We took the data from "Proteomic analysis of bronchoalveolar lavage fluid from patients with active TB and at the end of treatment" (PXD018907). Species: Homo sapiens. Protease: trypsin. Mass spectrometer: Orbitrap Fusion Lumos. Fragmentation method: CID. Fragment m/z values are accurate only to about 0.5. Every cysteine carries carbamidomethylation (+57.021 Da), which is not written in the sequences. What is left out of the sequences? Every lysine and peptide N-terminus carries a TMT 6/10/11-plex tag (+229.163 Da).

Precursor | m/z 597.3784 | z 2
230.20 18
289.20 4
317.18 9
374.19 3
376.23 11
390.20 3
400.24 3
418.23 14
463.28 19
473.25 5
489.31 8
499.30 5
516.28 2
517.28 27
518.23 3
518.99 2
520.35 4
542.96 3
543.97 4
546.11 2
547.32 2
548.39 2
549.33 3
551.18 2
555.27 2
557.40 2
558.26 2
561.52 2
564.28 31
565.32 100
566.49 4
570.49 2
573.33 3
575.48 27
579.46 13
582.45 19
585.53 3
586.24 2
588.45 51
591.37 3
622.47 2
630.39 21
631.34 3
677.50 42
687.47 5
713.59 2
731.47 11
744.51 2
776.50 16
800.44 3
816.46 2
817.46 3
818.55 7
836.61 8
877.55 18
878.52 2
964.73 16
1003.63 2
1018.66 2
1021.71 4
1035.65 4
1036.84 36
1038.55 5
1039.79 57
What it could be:
1. STVLTSK (confidence 99%)
PTMs: only the fixed ones | Theoretical neutral mass: 1192.7433 Da | Explained intensity: 45% | Cleavages seen: 6 of 6 | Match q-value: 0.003 | Peptide ends: one end was not made by the enzyme | Stretches of unproven order: none
Fragment matches:
230.20 18 n/a
289.20 4 a1
317.18 9 b1
374.19 3 n/a
376.23 11 y1
390.20 3 a2
400.24 3 b2-H2O
418.23 14 b2
463.28 19 y2
473.25 5 n/a
489.31 8 a3
499.30 5 b3-H2O
516.28 2 n/a
517.28 27 b3
518.23 3 b3 isotope
518.99 2 n/a
520.35 4 n/a
542.96 3 n/a
543.97 4 n/a
546.11 2 n/a
547.32 2 n/a
548.39 2 n/a
549.33 3 n/a
551.18 2 n/a
555.27 2 n/a
557.40 2 n/a
558.26 2 n/a
561.52 2 n/a
564.28 31 y3
565.32 100 n/a
566.49 4 n/a
570.49 2 n/a
573.33 3 n/a
575.48 27 n/a
579.46 13 n/a
582.45 19 n/a
585.53 3 n/a
586.24 2 n/a
588.45 51 precursor-H2O 2+
591.37 3 n/a
622.47 2 n/a
630.39 21 b4
631.34 3 b4 isotope
677.50 42 y4
687.47 5 n/a
713.59 2 n/a
731.47 11 b5
744.51 2 n/a
776.50 16 y5
800.44 3 b6-H2O
816.46 2 n/a
817.46 3 n/a
818.55 7 b6
836.61 8 n/a
877.55 18 y6
878.52 2 y6 isotope
964.73 16 n/a
1003.63 2 n/a
1018.66 2 n/a
1021.71 4 n/a
1035.65 4 n/a
1036.84 36 n/a
1038.55 5 n/a
1039.79 57 n/a